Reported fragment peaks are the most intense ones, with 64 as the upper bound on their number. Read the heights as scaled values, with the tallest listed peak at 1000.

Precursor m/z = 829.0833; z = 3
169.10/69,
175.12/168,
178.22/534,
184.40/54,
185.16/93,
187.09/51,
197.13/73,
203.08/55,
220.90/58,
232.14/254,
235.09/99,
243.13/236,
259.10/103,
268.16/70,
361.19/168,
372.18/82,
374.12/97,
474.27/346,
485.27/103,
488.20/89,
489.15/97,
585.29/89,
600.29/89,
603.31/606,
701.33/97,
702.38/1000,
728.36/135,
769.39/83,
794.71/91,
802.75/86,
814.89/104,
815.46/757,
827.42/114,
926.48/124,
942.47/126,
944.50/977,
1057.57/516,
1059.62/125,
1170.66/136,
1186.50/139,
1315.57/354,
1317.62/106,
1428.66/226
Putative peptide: LNKEDQVDDEELLELVELEGR, almost certain
PTMs: none; Monoisotopic mass: 2484.2231 Da; Precursor error: +2.0 ppm; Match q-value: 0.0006; Precursor neutral mass: 2484.228 Da; Specificity: one end was not made by the enzyme; Residues whose order the peaks leave open: L1-E4, D9-E10
Ions assigned: 175.12 (y1); 232.14 (y2); 361.19 (y3); 474.27 (y4); 603.31 (y5); 702.38 (y6); 815.46 (y7); 944.50 (y8); 1057.57 (y9); 1170.66 (y10); 485.27 (b4); 600.29 (b5); 728.36 (b6); 827.42 (b7); 942.47 (b8); 1186.50 (b10); 1315.57 (b11); 1428.66 (b12); 585.29 (y5-H2O); 926.48 (y8-H2O); 243.13 (internal-EL); 374.12 (internal-DEE); 489.15 (internal-DDEE)

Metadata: Source organism: Pyropia haitanensis. Conditions of this sample: material: thalli; treatment: desiccation to 5% relative water content. The proteins had been digested by trypsin. Note that the data were acquired on Orbitrap Fusion Lumos with HCD fragmentation.